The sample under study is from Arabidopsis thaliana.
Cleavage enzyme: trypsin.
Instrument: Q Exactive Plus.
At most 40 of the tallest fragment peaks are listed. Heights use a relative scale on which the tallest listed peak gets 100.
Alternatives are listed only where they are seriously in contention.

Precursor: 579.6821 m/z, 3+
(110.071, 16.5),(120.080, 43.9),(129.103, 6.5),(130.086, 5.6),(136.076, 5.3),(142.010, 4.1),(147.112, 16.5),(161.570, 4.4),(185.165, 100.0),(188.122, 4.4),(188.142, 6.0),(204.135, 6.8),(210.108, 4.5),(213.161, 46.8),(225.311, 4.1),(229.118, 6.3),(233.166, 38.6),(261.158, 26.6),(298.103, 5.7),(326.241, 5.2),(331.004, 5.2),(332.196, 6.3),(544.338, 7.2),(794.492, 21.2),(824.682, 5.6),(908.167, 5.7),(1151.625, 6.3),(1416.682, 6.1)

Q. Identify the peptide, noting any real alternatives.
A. VILFIDEIHLVLGAGK
Conf.: 0.99
Alternative assignments: nothing close

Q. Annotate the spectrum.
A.
immonium H	110.07
immonium F	120.08
y1-H2O	129.10
y1-NH3	130.09
y1	147.11
a2	185.17
y2	204.14
b2	213.16
int ID	229.12
int LF-CO	233.17
int LF	261.16
b3	326.24
y4	332.20
y6	544.34
y8	794.49
y11	1151.63

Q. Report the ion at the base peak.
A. mz=185.165; ion=a2; description=the first 2 residues (VI), charge 1+, minus CO